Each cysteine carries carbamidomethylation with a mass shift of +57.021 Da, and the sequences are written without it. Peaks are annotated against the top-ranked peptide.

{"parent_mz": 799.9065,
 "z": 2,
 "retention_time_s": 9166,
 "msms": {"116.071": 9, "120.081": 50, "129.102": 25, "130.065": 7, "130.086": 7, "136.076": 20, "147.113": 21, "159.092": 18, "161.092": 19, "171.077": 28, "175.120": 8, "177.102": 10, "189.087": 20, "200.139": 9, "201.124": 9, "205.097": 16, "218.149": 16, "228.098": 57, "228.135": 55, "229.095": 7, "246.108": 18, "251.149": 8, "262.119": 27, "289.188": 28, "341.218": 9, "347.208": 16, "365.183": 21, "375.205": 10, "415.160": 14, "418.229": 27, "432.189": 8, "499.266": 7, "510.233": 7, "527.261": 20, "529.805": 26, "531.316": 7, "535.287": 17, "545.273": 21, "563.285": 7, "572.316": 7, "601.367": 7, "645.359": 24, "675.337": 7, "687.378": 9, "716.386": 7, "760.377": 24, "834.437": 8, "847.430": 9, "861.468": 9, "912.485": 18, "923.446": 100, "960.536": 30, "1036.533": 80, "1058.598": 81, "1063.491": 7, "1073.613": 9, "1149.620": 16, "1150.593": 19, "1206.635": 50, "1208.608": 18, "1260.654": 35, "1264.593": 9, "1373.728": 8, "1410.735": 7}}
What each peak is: no assignments
Ranking: unidentified
Observed mass: 1597.798 Da

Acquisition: Peptides were generated by digestion with trypsin. The instrument in this experiment was Q Exactive.